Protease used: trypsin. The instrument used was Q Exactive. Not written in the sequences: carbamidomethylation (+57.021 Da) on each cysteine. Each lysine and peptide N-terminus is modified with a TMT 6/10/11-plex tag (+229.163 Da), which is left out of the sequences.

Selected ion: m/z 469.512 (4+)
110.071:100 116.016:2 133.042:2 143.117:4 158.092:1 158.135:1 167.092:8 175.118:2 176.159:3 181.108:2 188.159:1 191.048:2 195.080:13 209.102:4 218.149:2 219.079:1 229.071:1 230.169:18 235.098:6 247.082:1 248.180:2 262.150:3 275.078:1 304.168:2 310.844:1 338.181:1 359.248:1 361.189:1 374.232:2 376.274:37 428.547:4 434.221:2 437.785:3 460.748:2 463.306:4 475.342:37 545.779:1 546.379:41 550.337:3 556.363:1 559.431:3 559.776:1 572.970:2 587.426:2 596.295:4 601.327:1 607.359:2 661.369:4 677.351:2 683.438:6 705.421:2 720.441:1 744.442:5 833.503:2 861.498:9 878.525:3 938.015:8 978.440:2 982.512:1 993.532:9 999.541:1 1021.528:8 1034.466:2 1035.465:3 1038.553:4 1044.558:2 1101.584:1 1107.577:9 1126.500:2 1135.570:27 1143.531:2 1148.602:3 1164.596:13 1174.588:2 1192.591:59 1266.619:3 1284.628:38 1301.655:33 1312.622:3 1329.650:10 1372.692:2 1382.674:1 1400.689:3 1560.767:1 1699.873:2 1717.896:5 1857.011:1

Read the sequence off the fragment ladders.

For the precursor at m/z 469.512 in charge state 4+, the neutral mass is 1874.019 Da.

With water plus a proton (19.018) as the starting point, the y ladder from the C-terminus reads:
y1 376.274: +357.256 = K(+229.16)
y2 475.342: +99.068 = V
y3 546.379: +71.037 = A
y4 683.438: +137.059 = H
Last y ion to MH+: 1191.59 = a gap of unknown composition

For the b series, read from the N-terminus and start from a proton (1.007):
b1 587.426: +586.419 = K(+229.16) with the terminal +229.16
b3 861.498: +274.072 = a gap that may be C(+57.02) + N (this step gives no order)
b4 1021.528: +160.030 = C(+57.02)
b5 1135.570: +114.042 = N
b6 1192.591: +57.021 = G
b7 1329.650: +137.059 = H
b8 1400.689: +71.039 = A
Step from the final b ion to the whole peptide (MH+ - H2O): 456.33 = a gap that may be K(+229.16) + V (this step gives no order)

That gives K<gap 274.072>CNGHAVK; these steps do not settle the rest.

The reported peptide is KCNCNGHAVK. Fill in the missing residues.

- C[+57.0215]N: calculated 274.074, observed 274.072
Peptide mass: 1874.022 Da (calculated).

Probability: 99%
Annotated peaks: 110.071 (immonium H), 133.042 (immonium C(cam)), 181.108 (int. HA-CO), 209.102 (int. HA), 230.169 (cleaved tag), 275.078 (int. CN), 359.248 (y1-NH3), 374.232 (b2 2+), 376.274 (y1), 475.342 (y2), 546.379 (y3), 559.431 (a1), 559.776 (b5-NH3 2+), 587.426 (b1), 683.438 (y4), 833.503 (a3), 861.498 (b3), 938.015 (parent 2+), 993.532 (a4), 1021.528 (b4), 1107.577 (a5), 1135.570 (b5), 1164.596 (a6), 1174.588 (b6-H2O), 1192.591 (b6), 1301.655 (a7), 1312.622 (b7-NH3), 1329.650 (b7), 1372.692 (a8), 1382.674 (b8-H2O), 1400.689 (b8)